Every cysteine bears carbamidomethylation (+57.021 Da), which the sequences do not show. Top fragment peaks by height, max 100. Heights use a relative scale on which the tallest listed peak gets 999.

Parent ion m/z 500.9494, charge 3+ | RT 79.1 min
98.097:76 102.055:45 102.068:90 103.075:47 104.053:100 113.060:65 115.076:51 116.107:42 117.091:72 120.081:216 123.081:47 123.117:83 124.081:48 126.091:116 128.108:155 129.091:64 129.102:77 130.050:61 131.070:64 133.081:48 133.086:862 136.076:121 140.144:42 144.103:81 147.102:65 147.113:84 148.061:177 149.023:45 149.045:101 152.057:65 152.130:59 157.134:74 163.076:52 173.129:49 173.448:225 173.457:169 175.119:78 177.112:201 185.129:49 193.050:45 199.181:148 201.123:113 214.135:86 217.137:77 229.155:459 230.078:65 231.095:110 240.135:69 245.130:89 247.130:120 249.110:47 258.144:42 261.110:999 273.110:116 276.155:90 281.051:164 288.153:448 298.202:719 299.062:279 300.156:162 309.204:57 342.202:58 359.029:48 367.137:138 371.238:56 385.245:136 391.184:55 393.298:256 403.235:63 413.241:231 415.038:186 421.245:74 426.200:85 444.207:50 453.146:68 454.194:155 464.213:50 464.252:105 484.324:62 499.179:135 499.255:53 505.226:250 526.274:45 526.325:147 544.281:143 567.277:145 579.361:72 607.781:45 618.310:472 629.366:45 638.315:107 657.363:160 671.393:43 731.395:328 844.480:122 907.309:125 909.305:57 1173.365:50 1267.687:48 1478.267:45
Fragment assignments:
| m/z | ion |
|---|---|
| 618.310 | y5+ |
| 731.395 | y6+ |
| 505.226 | y4+ |
| 413.241 | b4+ |
| 300.156 | b3+ |
| 657.363 | b6+ |
| 526.325 | b5+ |
| 385.245 | a4+ |
| 844.480 | y7+ |
| 104.053 | imm. M |
| 276.155 | y2+ |
| 147.113 | y1+ |
| 129.102 | y1-H2O+ |
| 157.134 | a2+ |
| 391.184 | y3+ |
| 185.129 | b2+ |
| 102.055 | imm. E |
| 258.144 | y2-H2O+ |
Putative peptide: LADIIMILINDEK (firm)
Mods: none; Precursor error: -0.4 ppm; Share of listed intensity explained: 20%; Backbone bonds with an ion: 11 of 12; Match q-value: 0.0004; Neutral mass: 1499.826 Da; Residues whose order the peaks leave open: L1-A2

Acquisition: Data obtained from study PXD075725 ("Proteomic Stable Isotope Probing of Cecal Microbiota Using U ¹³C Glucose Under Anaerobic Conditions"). Sample conditions: organism: mouse cecal microbiota; treatment: 100% U-13C glucose labelling; medium: deoxygenated M9 medium with 0.3 g/L sodium thioglycolate; setting: anaerobic incubation. Peptides were generated by digestion with trypsin. Run on Orbitrap Fusion Lumos, fragmented with HCD.